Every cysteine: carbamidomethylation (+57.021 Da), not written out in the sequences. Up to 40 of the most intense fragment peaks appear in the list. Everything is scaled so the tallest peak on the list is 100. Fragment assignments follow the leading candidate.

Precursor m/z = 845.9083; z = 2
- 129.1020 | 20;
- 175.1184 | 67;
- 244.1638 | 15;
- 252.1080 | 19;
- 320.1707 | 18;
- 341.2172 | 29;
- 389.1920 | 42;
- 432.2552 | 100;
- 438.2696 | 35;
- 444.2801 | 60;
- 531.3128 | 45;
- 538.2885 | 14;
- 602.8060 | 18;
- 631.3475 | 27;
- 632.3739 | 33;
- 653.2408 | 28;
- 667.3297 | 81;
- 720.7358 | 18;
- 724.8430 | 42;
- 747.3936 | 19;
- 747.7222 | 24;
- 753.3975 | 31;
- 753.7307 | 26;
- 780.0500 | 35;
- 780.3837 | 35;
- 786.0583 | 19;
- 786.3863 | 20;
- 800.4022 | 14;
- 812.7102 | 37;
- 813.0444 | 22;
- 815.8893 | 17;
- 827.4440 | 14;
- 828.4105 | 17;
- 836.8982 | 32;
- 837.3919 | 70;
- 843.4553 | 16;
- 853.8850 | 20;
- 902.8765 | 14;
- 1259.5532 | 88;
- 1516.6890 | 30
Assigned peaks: y1 (175.1184), y3 (432.2552), y8^2 (538.2885), y9^2 (602.8060), y10^2 (667.3297), y11^2 (724.8430), b10 (1259.5532), b12 (1516.6890), precursor-H2O^2 (836.8982), precursor-NH3^2 (837.3919)
Ranking:
#1 IEDEECVRLDKER 99%
Calculated monoisotopic mass: 1689.7992 Da
Error: +1.7 ppm
Backbone bonds with an ion: 6 of 12
Protein: Parafibromin (Cdc73, Q8JZM7)
Organism: Mus musculus

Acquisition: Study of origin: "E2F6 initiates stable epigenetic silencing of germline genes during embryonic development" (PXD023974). Sample source (organism): Mus musculus. Experimental condition: strain: E14TG2a embryonic stem cells; material: nuclear extract; genotype: 3xHA-E2F6 expressing; treatment: anti-HA immunoprecipitation. The experiment used Q Exactive Plus as its mass spectrometer.